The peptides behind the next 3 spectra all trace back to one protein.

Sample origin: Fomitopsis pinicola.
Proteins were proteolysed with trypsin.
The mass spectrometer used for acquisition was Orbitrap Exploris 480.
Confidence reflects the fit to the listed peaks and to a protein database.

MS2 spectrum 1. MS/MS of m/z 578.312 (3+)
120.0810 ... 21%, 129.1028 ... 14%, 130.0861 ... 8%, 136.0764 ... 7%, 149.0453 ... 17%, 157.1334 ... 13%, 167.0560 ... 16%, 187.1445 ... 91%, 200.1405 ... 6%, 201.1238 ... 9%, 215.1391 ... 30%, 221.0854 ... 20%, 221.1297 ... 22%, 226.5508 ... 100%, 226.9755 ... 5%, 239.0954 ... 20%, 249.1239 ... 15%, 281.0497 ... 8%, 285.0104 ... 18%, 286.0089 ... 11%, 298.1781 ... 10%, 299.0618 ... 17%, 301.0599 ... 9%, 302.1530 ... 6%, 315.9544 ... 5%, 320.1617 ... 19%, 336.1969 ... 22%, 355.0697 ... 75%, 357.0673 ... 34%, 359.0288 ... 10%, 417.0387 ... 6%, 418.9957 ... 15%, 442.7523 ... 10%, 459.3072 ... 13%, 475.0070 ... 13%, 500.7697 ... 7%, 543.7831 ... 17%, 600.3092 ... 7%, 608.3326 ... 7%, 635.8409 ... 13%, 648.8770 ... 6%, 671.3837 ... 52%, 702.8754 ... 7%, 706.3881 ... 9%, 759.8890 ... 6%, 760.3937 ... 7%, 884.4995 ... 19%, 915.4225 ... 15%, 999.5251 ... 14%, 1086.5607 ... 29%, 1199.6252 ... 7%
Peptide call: TLTFALSDGGVPDKVGR 99%
Explained peaks:
120.0810 ... 21% imm(F), 129.1028 ... 14% ?, 130.0861 ... 8% ?, 136.0764 ... 7% ?, 149.0453 ... 17% ?, 157.1334 ... 13% ?, 167.0560 ... 16% ?, 187.1445 ... 91% a2, 200.1405 ... 6% ?, 201.1238 ... 9% ?, 215.1391 ... 30% b2, 221.0854 ... 20% ?, 221.1297 ... 22% ?, 226.5508 ... 100% ?, 226.9755 ... 5% ?, 239.0954 ... 20% ?, 249.1239 ... 15% ?, 281.0497 ... 8% ?, 285.0104 ... 18% ?, 286.0089 ... 11% ?, 298.1781 ... 10% b3-H2O, 299.0618 ... 17% ?, 301.0599 ... 9% ?, 302.1530 ... 6% internal-TFA-H2O, 315.9544 ... 5% ?, 320.1617 ... 19% internal-TFA, 336.1969 ... 22% y6 2+, 355.0697 ... 75% ?, 357.0673 ... 34% ?, 359.0288 ... 10% ?, 417.0387 ... 6% ?, 418.9957 ... 15% ?, 442.7523 ... 10% y9 2+, 459.3072 ... 13% y4, 475.0070 ... 13% ?, 500.7697 ... 7% ?, 543.7831 ... 17% y11 2+, 600.3092 ... 7% ?, 608.3326 ... 7% ?, 635.8409 ... 13% y13 2+, 648.8770 ... 6% ?, 671.3837 ... 52% y6, 702.8754 ... 7% ?, 706.3881 ... 9% ?, 759.8890 ... 6% y15 2+, 760.3937 ... 7% y15 2+ M+1, 884.4995 ... 19% y9, 915.4225 ... 15% ?, 999.5251 ... 14% y10, 1086.5607 ... 29% y11, 1199.6252 ... 7% y12

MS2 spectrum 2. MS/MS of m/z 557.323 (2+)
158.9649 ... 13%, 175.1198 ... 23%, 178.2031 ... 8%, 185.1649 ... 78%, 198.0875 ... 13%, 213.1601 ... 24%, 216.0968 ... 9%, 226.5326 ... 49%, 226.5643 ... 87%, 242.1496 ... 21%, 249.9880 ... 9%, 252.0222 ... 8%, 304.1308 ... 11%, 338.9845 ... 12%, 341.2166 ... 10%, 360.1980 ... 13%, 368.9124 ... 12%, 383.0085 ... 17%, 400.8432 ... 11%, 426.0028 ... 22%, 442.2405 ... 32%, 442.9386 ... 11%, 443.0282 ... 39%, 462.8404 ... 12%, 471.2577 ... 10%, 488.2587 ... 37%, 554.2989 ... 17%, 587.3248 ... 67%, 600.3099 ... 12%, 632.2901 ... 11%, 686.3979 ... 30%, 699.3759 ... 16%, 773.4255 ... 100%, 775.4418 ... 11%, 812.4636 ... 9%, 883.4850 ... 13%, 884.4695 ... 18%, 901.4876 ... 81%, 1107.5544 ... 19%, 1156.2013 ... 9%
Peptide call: VLQSVVQQGR 99%
Explained peaks:
158.9649 ... 13% ?, 175.1198 ... 23% y1, 178.2031 ... 8% ?, 185.1649 ... 78% a2, 198.0875 ... 13% internal-QS-H2O, 213.1601 ... 24% b2, 216.0968 ... 9% internal-QS, 226.5326 ... 49% ?, 226.5643 ... 87% ?, 242.1496 ... 21% internal-LQ, 249.9880 ... 9% ?, 252.0222 ... 8% ?, 304.1308 ... 11% ?, 338.9845 ... 12% ?, 341.2166 ... 10% b3, 360.1980 ... 13% y3, 368.9124 ... 12% ?, 383.0085 ... 17% ?, 400.8432 ... 11% ?, 426.0028 ... 22% ?, 442.2405 ... 32% y8-H2O 2+, 442.9386 ... 11% ?, 443.0282 ... 39% ?, 462.8404 ... 12% ?, 471.2577 ... 10% ?, 488.2587 ... 37% y4, 554.2989 ... 17% ?, 587.3248 ... 67% y5, 600.3099 ... 12% ?, 632.2901 ... 11% ?, 686.3979 ... 30% y6, 699.3759 ... 16% ?, 773.4255 ... 100% y7, 775.4418 ... 11% ?, 812.4636 ... 9% ?, 883.4850 ... 13% y8-H2O, 884.4695 ... 18% y8-NH3, 901.4876 ... 81% y8, 1107.5544 ... 19% ?, 1156.2013 ... 9% ?

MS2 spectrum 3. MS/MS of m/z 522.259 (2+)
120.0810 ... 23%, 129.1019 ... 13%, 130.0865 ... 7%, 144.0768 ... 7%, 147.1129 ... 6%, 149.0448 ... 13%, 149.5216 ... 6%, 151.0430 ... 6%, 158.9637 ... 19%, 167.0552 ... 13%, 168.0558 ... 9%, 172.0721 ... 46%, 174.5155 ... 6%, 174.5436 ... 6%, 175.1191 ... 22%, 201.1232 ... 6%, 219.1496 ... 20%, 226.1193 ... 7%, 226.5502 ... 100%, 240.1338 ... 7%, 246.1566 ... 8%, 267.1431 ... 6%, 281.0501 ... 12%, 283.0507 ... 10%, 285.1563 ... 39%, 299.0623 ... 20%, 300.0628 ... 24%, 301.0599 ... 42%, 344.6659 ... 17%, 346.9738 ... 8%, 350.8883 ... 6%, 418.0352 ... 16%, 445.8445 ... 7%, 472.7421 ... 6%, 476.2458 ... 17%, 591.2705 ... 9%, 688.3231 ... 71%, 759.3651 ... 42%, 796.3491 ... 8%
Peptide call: NGIAPDTEAR 99%
Explained peaks:
120.0810 ... 23% ?, 129.1019 ... 13% ?, 130.0865 ... 7% ?, 144.0768 ... 7% a2, 147.1129 ... 6% ?, 149.0448 ... 13% ?, 149.5216 ... 6% ?, 151.0430 ... 6% ?, 158.9637 ... 19% ?, 167.0552 ... 13% ?, 168.0558 ... 9% ?, 172.0721 ... 46% b2, 174.5155 ... 6% ?, 174.5436 ... 6% ?, 175.1191 ... 22% y1, 201.1232 ... 6% ?, 219.1496 ... 20% ?, 226.1193 ... 7% ?, 226.5502 ... 100% ?, 240.1338 ... 7% ?, 246.1566 ... 8% y2, 267.1431 ... 6% b3-H2O, 281.0501 ... 12% ?, 283.0507 ... 10% ?, 285.1563 ... 39% b3, 299.0623 ... 20% ?, 300.0628 ... 24% ?, 301.0599 ... 42% ?, 344.6659 ... 17% y6 2+, 346.9738 ... 8% ?, 350.8883 ... 6% ?, 418.0352 ... 16% ?, 445.8445 ... 7% ?, 472.7421 ... 6% ?, 476.2458 ... 17% y4, 591.2705 ... 9% y5, 688.3231 ... 71% y6, 759.3651 ... 42% y7, 796.3491 ... 8% ?

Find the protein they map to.
Alanine--tRNA ligase (ALA1, S8E422, Fomitopsis schrenkii).

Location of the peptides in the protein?
NGIAPDTEAR (148-157), TLTFALSDGGVPDKVGR (308-324), VLQSVVQQGR (863-872).

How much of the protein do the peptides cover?
37 of its 958 residues (4%).